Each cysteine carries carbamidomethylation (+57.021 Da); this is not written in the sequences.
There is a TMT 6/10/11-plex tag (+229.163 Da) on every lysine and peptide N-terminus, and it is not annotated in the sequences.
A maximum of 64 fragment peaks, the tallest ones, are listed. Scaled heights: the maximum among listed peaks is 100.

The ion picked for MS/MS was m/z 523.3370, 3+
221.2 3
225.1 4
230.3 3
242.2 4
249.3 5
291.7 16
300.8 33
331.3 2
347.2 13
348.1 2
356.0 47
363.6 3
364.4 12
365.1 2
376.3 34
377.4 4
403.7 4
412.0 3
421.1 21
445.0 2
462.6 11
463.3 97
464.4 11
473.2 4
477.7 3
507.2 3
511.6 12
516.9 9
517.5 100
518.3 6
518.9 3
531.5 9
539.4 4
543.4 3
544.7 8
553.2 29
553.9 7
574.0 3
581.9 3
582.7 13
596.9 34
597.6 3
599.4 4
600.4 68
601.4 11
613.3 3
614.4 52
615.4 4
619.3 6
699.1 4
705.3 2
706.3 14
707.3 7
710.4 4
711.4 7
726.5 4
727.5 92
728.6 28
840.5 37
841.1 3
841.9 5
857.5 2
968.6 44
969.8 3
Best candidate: TVLALIQHSK, probability 99%
Mods: only the fixed ones; Formula: C66[13C]8H128N16[15N]2O18; Backbone bonds with an ion: 8 of 9; Source protein: 2'-5'-oligoadenylate synthase 3 (Oas3, Q8VI93); Location: 252-261; Precursor neutral mass: 1566.989 Da; Order not shown by the fragments: V2-L3
Matched peaks: 376.3: y1, 463.3: y2, 600.4: y3, 300.8: y3²⁺, 331.3: b1, 543.4: b3, 614.4: b4, 727.5: b5, 364.4: b5²⁺, 840.5: b6, 968.6: b7, 553.2: b8²⁺, 596.9: b9²⁺, 711.4: y4-NH3, 421.1: b6²⁺ or y5²⁺, 517.5: parent-H2O³⁺, 377.4: y1 M+1, 464.4: y2 M+1, 601.4: y3 M+1, 615.4: b4 M+1, 728.6: b5 M+1, 969.8: b7 M+1

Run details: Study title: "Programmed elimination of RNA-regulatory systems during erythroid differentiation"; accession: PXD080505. Organisms in this study: Homo sapiens and Mus musculus. Sample conditions: material: sorted blood reticulocytes; method: TMT multiplexed, SPS-MS3 with FAIMS; fraction: BPRP fraction 03. Protease: trypsin. Fragmented by CID. Fragment m/z values are accurate only to about 0.5.